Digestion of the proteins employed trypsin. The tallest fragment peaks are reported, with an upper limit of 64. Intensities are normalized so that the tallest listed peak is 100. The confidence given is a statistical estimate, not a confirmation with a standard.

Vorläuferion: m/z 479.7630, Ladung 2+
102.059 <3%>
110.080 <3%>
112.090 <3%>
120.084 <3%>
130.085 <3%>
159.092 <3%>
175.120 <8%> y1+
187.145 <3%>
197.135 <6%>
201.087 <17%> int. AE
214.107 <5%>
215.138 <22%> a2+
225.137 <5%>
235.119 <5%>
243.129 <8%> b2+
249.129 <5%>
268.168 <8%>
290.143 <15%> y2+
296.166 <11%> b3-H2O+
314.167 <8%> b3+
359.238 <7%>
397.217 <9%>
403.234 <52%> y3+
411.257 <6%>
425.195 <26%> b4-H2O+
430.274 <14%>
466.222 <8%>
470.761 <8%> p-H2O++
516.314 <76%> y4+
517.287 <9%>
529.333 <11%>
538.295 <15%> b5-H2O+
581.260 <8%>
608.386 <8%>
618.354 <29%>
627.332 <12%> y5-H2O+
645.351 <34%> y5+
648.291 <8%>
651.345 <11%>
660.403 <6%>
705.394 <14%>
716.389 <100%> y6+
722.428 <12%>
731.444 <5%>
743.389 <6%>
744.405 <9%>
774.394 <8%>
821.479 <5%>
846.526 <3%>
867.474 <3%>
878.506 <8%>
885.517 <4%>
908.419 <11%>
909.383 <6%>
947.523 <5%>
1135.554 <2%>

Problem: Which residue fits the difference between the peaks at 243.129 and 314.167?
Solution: The observed gap, 71.038, agrees with the residue mass of alanine (A), 71.037.

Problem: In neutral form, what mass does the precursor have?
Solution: 957.511 Da, found by subtracting 1.00728 from the m/z and multiplying the difference by 2.

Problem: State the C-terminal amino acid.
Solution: Arginine [R].

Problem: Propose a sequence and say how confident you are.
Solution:
#1 ELAELLDR (firm)

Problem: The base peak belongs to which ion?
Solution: The ion at m/z 716.389 is y6+, corresponding to the last 6 residues (AELLDR), charge 1+.

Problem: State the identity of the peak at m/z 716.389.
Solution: The peak at m/z 716.389 is the ion y6+, which here means the last 6 residues (AELLDR), charge 1+.